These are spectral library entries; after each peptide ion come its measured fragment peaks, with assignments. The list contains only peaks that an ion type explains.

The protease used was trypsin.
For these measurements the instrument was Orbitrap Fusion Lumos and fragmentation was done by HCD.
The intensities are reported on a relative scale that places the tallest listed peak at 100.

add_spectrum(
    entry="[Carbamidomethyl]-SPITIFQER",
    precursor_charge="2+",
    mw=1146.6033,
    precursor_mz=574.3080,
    peak_mz=[120.080,175.118,183.149,211.143,215.139,224.102,242.112,294.181,304.161,312.192,327.202,355.199,432.220,438.234,456.243,493.276,502.281,579.288,692.372,793.419,906.501,1003.554],
    rel=[4,11,46,14,2,11,4,5,2,8,3,3,5,2,2,10,27,26,22,100,16,9],
    ion=["immonium F","y1","internal-PI-CO","internal-PI","internal-IT","b2-H2O","b2","internal-PIT-H2O","y2","internal-PIT","a3","b3","y3","b4-H2O","b4","y8-H2O++","y8++","y4","y5","y6","y7","y8"]
)
Match confidence: 0.90

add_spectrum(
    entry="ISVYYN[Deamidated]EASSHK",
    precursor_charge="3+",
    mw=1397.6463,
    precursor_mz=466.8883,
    peak_mz=[129.102,136.075,147.112,159.112,173.128,183.112,187.107,201.123,225.098,235.144,263.139,266.161,282.181,284.171,299.138,320.656,327.133,350.170,371.203,408.139,458.235,468.706,511.261,529.272,550.236,550.738,643.292,658.314,755.331,773.341,918.391,936.404,1081.461,1099.469],
    rel=[11,100,6,45,37,17,16,34,7,24,15,5,11,12,33,7,6,11,11,4,17,9,4,24,8,9,4,19,9,74,8,66,10,31],
    ion=["y1-H2O","immonium Y","y1","internal-SV-CO","a2","b2-H2O","internal-SV","b2","internal-SH","internal-VY-CO","internal-VY","y2-H2O","b3-H2O","y2","internal-YY-CO","y6-H2O++","internal-YY","internal-SVY","y3","internal-YN[Deamidated]E","y4","y8++","y5-H2O","y5","y9++","y9++ M+1","y11++","y6","y7-H2O","y7","y8-H2O","y8","y9-H2O","y9"]
)
Match confidence: 0.99